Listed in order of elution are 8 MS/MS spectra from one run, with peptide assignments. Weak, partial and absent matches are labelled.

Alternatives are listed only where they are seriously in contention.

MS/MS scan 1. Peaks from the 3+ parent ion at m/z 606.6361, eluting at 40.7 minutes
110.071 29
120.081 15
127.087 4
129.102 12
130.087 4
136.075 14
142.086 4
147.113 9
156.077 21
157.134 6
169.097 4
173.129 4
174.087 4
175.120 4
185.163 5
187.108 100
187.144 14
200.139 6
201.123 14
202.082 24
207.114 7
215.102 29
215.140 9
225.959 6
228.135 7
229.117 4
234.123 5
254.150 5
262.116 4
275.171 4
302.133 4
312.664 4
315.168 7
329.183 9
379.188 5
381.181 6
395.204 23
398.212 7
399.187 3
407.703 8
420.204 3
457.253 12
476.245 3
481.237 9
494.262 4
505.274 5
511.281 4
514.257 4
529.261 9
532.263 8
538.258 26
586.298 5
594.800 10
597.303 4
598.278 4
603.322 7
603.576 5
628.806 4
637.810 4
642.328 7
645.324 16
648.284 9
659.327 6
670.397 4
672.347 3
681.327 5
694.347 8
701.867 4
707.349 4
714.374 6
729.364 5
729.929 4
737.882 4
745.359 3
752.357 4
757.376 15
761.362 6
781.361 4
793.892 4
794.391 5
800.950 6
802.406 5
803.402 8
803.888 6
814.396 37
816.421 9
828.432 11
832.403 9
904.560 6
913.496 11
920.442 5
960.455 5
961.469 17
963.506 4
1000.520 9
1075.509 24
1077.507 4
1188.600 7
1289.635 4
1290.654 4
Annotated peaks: 156.077 -> y1 +H, 395.204 -> y4 +PAA, 532.263 -> y5 +H, 757.376 -> y7 +PQ, 379.188 -> y7 2+, 814.396 -> y8 +G, 407.703 -> y8 2+, 961.469 -> y9 +F, 481.237 -> y9 2+, 1075.509 -> y10 +N, 538.258 -> y10 2+, 1188.600 -> y11 +I, 594.800 -> y11 2+, 1289.635 -> y12 +T, 645.324 -> y12 2+, 701.867 -> y13 2+ +L, 802.406 -> y15 2+ +SN, 215.102 -> b2 +DV, 302.133 -> b3 +S, 529.261 -> b5 +NL, 399.187 -> y8-NH3 2+, 793.892 -> y15-NH3 2+, 752.357 -> b14-NH3 2+, 187.108 -> a2, 169.097 -> int(PA), 174.087 -> int(SN-CO), 187.144 -> int(LT-CO), 200.139 -> int(NL-CO), 202.082 -> int(SN), 215.140 -> int(LT), 228.135 -> int(NL), 315.168 -> int(SNL), 329.183 -> int(NLT), 110.071 -> immonium H, 120.081 -> immonium F, 794.391 -> y15-NH3 2+ 13C
Assignment: DVSNLTINFGPQHPAAH
Est. probability: 99%
Modified residues: none
Error: +0.5 ppm
Order taken from the database: D1-V2, P11-Q12, P14-A16

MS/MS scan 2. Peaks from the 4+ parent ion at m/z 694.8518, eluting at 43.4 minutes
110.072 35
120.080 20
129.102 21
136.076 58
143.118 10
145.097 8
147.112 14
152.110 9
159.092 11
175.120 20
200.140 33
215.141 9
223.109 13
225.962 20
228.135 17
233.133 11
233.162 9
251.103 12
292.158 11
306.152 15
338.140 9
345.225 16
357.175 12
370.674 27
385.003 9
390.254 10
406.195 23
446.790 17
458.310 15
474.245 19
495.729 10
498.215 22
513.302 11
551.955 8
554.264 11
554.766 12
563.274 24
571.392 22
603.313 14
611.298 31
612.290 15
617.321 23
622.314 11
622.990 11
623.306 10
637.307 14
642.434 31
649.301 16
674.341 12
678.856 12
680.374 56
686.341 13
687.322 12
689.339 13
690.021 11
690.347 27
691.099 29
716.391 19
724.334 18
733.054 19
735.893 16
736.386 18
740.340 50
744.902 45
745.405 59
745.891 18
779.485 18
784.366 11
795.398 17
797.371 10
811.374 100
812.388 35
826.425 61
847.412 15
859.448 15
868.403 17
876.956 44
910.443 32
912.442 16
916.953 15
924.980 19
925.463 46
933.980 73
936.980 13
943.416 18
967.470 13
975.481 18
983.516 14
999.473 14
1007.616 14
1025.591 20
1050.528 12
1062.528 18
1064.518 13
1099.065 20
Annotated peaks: 175.120 -> y1 +R, 345.225 -> y3 +LG, 458.310 -> y4 +I, 571.392 -> y5 +L, 642.434 -> y6 +A, 779.485 -> y7 +H, 390.254 -> y7 2+, 446.790 -> y8 2+ +I, 1007.616 -> y9 +D, 680.374 -> y12 2+ +GTH[Carbamidomethyl], 744.902 -> y13 2+ +E, 826.425 -> y14 2+ +Y, 876.956 -> y15 2+ +T, 933.980 -> y16 2+ +N, 622.990 -> y16 3+, 983.516 -> y17 2+ +V, 847.412 -> y22 3+, 498.215 -> b4, 611.298 -> b5 +L, 306.152 -> b5 2+, 740.340 -> b6 +E, 370.674 -> b6 2+, 811.374 -> b7 +A, 406.195 -> b7 2+, 910.443 -> b8 +V, 563.274 -> b10 2+ +NT, 999.473 -> b17 2+, 735.893 -> y13-H2O 2+, 736.386 -> y13-NH3 2+, 924.980 -> y16-H2O 2+, 925.463 -> y16-NH3 2+, 554.264 -> b10-H2O 2+, 554.766 -> b10-NH3 2+, 678.856 -> parent-CH4SO 4+, 690.347 -> parent-H2O 4+, 200.140 -> int(NL-CO), 228.135 -> int(NL), 357.175 -> int(NLE), 110.072 -> immonium H, 136.076 -> immonium Y, 745.405 -> y13 2+ 13C
Assignment: HVM[Oxidation]NLEAVNTYEGTH[Carbamidomethyl]DIHALILGR
Est. probability: 70%

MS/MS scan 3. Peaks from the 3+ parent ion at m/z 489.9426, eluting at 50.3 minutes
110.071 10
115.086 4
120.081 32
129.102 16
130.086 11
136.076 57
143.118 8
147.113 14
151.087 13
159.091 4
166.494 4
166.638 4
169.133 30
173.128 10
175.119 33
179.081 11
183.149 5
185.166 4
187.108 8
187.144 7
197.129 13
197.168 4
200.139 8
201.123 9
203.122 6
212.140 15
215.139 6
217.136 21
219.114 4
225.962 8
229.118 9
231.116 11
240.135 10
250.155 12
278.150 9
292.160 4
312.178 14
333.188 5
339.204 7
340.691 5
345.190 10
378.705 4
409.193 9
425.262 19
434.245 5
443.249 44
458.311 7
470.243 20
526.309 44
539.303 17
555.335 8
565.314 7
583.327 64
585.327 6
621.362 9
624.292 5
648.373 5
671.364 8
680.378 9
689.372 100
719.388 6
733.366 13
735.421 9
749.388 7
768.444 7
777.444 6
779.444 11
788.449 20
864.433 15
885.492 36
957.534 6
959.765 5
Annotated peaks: 175.119 -> y1 +R, 312.178 -> y2 +H, 425.262 -> y3 +L, 526.309 -> y4 +T, 689.372 -> y5 +Y, 345.190 -> y5 2+, 788.449 -> y6 +V, 885.492 -> y7 +P, 443.249 -> y7 2+, 565.314 -> y9 2+ +MI, 240.135 -> b3 +GT[Dehydrated]V, 339.204 -> b4 +V, 470.243 -> b5 +M, 583.327 -> b6 +I, 680.378 -> b7 +P, 779.444 -> b8 +V, 671.364 -> y5-H2O, 434.245 -> y7-H2O 2+, 212.140 -> a3, 555.335 -> a6, 169.133 -> int(PV-CO), 187.144 -> int(TL-CO), 197.129 -> int(PV), 203.122 -> int(VM-CO), 215.139 -> int(TL), 231.116 -> int(VM), 110.071 -> immonium H, 136.076 -> immonium Y
Assignment: GT[Dehydrated]VVMIPVYTLHR
Est. probability: 85%
Modified residues: dehydration on T2
Error: -0.6 ppm
Order taken from the database: G1-V3

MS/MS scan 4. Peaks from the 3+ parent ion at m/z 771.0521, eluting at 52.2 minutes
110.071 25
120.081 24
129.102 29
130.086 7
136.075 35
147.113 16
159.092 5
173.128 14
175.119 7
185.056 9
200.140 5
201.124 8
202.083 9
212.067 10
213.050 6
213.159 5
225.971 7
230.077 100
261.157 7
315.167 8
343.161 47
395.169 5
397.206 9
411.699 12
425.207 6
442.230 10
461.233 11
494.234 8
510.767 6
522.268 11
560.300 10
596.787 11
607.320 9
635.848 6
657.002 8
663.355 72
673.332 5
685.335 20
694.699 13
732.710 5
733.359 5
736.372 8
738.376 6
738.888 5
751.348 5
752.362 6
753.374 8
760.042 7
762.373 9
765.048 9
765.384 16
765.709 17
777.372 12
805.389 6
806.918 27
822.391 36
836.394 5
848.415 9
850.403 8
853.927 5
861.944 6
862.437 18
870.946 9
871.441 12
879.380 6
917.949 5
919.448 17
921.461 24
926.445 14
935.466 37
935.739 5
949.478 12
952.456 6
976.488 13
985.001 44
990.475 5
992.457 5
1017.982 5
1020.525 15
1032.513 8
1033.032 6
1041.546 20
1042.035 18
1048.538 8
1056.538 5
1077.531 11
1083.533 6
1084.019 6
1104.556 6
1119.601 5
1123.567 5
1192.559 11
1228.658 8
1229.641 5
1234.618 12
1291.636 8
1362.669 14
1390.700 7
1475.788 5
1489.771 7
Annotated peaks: 147.113 -> y1 +K, 261.157 -> y2 +N, 522.268 -> y4 +NF, 685.335 -> y5 +Y, 822.391 -> y6 +H, 411.699 -> y6 2+, 921.461 -> y7 +V, 461.233 -> y7 2+, 1020.525 -> y8 +V, 510.767 -> y8 2+, 1119.601 -> y9 +V, 560.300 -> y9 2+, 1234.618 -> y10 +D, 1362.669 -> y11 +Q, 806.918 -> y13 2+ +HI, 870.946 -> y14 2+ +Q, 935.466 -> y15 2+ +E, 985.001 -> y16 2+ +V, 657.002 -> y16 3+, 1041.546 -> y17 2+ +L, 694.699 -> y17 3+, 732.710 -> y18 3+ +N, 230.077 -> b2 +N[Deamidated]N, 343.161 -> b3 +L, 442.230 -> b4 +V, 836.394 -> b7 +EQH, 949.478 -> b8 +I, 1077.531 -> b9 +Q, 1192.559 -> b10 +D, 596.787 -> b10 2+, 1291.636 -> b11 +V, 1390.700 -> b12 +V, 1489.771 -> b13 +V, 129.102 -> y1-H2O, 130.086 -> y1-NH3, 673.332 -> y11-NH3 2+, 861.944 -> y14-H2O 2+, 862.437 -> y14-NH3 2+, 976.488 -> y16-NH3 2+, 1033.032 -> y17-NH3 2+, 212.067 -> b2-H2O, 213.050 -> b2-NH3, 425.207 -> b4-NH3, 736.372 -> b13-H2O 2+, 202.083 -> a2, 315.167 -> a3, 765.048 -> parent-H2O 3+, 765.384 -> parent-NH3 3+, 213.159 -> int(LV), 395.169 -> int(EQH), 494.234 -> int(VEQH), 110.071 -> immonium H, 120.081 -> immonium F, 136.075 -> immonium Y, 871.441 -> y14 2+ 13C
Assignment: N[Deamidated]NLVEQHIQDVVVHYNFNK
Est. probability: 55%
Next best: NN[Deamidated]LVEQHIQDVVVHYNFNK - 40%

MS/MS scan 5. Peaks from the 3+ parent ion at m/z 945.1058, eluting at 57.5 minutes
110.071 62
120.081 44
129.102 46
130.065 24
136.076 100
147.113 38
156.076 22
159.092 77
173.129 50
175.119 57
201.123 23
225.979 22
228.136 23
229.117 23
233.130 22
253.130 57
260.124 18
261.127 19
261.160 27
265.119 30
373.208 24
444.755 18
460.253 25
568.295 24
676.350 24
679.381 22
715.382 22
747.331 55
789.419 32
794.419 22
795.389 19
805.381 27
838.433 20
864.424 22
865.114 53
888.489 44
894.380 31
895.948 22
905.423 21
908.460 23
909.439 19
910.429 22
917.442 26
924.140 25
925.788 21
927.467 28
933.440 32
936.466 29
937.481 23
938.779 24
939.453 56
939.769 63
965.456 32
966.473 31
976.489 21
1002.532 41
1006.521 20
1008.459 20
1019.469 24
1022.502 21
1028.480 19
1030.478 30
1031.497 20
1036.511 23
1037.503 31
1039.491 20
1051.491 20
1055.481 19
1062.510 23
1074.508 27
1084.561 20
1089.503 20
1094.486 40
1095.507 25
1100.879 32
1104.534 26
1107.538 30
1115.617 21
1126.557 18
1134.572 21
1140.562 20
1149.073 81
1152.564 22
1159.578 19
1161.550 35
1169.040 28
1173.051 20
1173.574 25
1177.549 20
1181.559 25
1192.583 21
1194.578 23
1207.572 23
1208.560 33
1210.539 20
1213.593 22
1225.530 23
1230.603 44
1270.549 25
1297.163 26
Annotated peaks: 175.119 -> y1 +R, 460.253 -> y4 +GEV, 747.331 -> y7 +GDN[Deamidated], 1094.486 -> y10 +SLM[Oxidation], 1225.530 -> y11 +M, 676.350 -> b5, 789.419 -> b6 +L, 888.489 -> b7 +V, 444.755 -> b7 2+, 1002.532 -> b8 +N, 1115.617 -> b9 +I, 1030.478 -> y10-CH4SO, 905.423 -> b15-NH3 2+, 136.076 -> immonium Y
Assignment: RLDYQLVNINESYMSLM[Oxidation]GDN[Deamidated]GEVR
Est. probability: 85%
Modified residues: oxidation on M17 and deamidation on N20
Error: -3.6 ppm
Order taken from the database: R1-Q5, N10-Y13, S15-M17, G18-N20, G21-V23

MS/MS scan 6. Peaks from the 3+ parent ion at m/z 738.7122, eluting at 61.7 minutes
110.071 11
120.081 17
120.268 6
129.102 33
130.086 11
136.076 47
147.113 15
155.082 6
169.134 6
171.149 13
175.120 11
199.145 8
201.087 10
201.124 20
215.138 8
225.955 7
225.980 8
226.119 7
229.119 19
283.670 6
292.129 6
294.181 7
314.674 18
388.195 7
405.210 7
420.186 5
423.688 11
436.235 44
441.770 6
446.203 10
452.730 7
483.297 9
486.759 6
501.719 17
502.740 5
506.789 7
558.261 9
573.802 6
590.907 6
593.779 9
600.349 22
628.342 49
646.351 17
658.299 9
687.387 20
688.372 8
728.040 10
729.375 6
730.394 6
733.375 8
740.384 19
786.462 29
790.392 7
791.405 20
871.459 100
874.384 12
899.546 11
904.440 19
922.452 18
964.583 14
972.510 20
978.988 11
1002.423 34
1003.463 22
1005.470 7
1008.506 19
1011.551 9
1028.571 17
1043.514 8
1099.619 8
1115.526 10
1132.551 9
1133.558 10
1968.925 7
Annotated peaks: 147.113 -> y1 +K, 600.349 -> y5, 687.387 -> y6 +S, 786.462 -> y7 +V, 899.546 -> y8 +I, 1028.571 -> y9 +E, 1099.619 -> y10 +A, 978.988 -> y17 2+, 874.384 -> b8, 1002.423 -> b9 +Q, 501.719 -> b9 2+, 1115.526 -> b10 +L, 558.261 -> b10 2+, 593.779 -> b11 2+ +A, 658.299 -> b12 2+ +E, 129.102 -> y1-H2O, 130.086 -> y1-NH3, 1011.551 -> y9-NH3, 110.071 -> immonium H, 136.076 -> immonium Y
Assignment: SGIH[Carbamidomethyl]SGDYQLAEIVSPGLWK
Est. probability: 55%
Next best: SGIHSGD[Carbamidomethyl]YQLAEIVSPGLWK - 5%; [Carbamidomethyl]-SGIHSGDYQLAEIVSPGLWK - 5%

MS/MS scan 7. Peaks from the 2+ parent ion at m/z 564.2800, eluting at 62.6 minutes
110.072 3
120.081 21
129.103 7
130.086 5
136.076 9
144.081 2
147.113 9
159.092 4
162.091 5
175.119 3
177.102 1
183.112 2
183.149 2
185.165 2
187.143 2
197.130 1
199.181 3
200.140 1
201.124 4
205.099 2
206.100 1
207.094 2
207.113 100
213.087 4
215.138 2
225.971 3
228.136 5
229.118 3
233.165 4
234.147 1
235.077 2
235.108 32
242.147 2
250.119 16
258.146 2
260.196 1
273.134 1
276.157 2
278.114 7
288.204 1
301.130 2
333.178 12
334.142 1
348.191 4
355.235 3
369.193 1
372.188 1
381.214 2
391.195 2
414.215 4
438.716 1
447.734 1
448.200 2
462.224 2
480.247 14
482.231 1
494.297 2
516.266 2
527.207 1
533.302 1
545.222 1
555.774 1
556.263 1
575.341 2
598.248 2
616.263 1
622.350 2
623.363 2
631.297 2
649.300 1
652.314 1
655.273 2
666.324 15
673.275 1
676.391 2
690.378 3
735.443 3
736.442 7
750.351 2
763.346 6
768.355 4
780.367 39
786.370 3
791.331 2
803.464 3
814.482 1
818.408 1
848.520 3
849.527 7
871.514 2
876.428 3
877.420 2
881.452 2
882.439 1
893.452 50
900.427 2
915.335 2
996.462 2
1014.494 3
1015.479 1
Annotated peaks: 147.113 -> y1 +K, 276.157 -> y2 +E, 333.178 -> y3 +G, 480.247 -> y4 +F, 666.324 -> y5 +W, 780.367 -> y6 +N, 893.452 -> y7 +L, 235.108 -> b2 +SF, 348.191 -> b3 +L, 129.103 -> y1-H2O, 130.086 -> y1-NH3, 258.146 -> y2-H2O, 649.300 -> y5-NH3, 763.346 -> y6-NH3, 876.428 -> y7-NH3, 438.716 -> y7-NH3 2+, 207.113 -> a2, 177.102 -> int(FG-CO), 200.140 -> int(LN-CO), 205.099 -> int(FG), 228.136 -> int(LN), 273.134 -> int(NW-CO), 301.130 -> int(NW), 334.142 -> int(FGE), 414.215 -> int(LNW), 448.200 -> int(NWF), 120.081 -> immonium F, 159.092 -> immonium W
Assignment: SFLNWFGEK
Est. probability: 99%
Modified residues: none
Error: +0.6 ppm
Order taken from the database: S1-F2

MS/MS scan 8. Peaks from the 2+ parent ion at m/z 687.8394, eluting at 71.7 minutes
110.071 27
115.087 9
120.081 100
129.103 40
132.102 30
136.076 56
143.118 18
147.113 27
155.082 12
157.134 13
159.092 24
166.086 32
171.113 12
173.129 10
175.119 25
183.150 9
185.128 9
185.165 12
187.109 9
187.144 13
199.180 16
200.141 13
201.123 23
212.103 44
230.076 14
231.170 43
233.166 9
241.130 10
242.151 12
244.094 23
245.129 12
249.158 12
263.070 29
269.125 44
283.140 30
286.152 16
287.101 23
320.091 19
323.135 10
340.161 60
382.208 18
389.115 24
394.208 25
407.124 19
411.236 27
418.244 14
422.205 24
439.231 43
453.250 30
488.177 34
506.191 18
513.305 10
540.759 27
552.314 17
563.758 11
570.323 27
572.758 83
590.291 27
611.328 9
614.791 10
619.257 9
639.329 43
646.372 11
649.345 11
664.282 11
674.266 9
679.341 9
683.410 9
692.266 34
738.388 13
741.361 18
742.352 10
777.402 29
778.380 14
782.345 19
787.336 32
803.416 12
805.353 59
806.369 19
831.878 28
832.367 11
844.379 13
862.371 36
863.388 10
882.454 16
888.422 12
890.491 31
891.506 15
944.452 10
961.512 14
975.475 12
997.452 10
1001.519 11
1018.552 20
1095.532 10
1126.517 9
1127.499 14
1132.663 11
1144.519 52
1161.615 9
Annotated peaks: 132.102 -> y1 +L, 231.170 -> y2 +V, 513.305 -> y5 +PNA, 570.323 -> y6 +G, 683.410 -> y7 +L, 263.070 -> b2 +M[Oxidation]D, 320.091 -> b3 +G, 407.124 -> b4 +S, 506.191 -> b5 +V, 692.266 -> b6 +W, 805.353 -> b7 +L, 862.371 -> b8 +G, 1144.519 -> b11 +PNA, 389.115 -> b4-H2O, 488.177 -> b5-H2O, 674.266 -> b6-H2O, 741.361 -> b7-CH4SO, 787.336 -> b7-H2O, 269.125 -> int(GPN), 283.140 -> int(PNA), 340.161 -> int(GPNA), 382.208 -> int(LGPN), 159.092 -> immonium W
Assignment: M[Oxidation]DGSVWLGPNAVL
Est. probability: 99%
Modified residues: oxidation on M1
Error: -0.5 ppm
Order taken from the database: M1-D2, P9-A11

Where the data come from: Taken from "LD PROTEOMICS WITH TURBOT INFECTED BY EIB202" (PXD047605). This sample is of Scophthalmus maximus origin. The sample: material: liver lipid droplets; time: 48 hours post-injection; treatment: PBS injection (control). Enzyme used for proteolysis: trypsin. Acquired on Q Exactive HF with HCD.